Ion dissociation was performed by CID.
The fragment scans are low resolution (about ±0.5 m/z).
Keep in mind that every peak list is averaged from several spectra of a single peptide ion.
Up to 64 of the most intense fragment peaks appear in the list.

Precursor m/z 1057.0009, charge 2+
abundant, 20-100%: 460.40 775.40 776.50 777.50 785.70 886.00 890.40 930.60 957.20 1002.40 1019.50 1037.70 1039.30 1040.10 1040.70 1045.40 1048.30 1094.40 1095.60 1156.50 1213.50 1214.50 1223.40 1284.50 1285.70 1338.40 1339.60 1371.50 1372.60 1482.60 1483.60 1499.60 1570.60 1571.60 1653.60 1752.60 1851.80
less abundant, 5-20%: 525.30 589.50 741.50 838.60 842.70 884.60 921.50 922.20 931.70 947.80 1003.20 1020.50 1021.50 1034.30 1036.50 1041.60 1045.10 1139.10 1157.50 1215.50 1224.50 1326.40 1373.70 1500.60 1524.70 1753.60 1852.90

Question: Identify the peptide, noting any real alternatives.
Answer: AEAASLAQSAGHEDWEVVSR, almost certain, 99%

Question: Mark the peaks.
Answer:
b6-H2O: 525.30
y6: 775.40
y6 isotope: 776.50
y14++: 785.70
y16++: 886.00
y7: 890.40
y17++: 921.50
y18++ or b11: 957.20
y8-NH3: 1002.40
y8: 1019.50
y8 isotope: 1020.50
y19++: 1021.50
precursor-H2O++: 1048.30
b12: 1094.40
y9: 1156.50
y9 isotope: 1157.50
y10: 1213.50
y10 isotope: 1214.50
b13: 1223.40
b13 isotope: 1224.50
y11: 1284.50
y11 isotope: 1285.70
b14: 1338.40
b14 isotope: 1339.60
y12: 1371.50
y12 isotope: 1372.60
y13-NH3: 1482.60
y13-NH3 isotope: 1483.60
y13: 1499.60
y13 isotope: 1500.60
b15: 1524.70
y14: 1570.60
y14 isotope: 1571.60
b16: 1653.60
b17: 1752.60
b17 isotope: 1753.60
b18: 1851.80
b18 isotope: 1852.90

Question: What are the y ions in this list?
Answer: y6, y7, y8, y9, y10, y11, y12, y13, y14, y16, y17 and y19.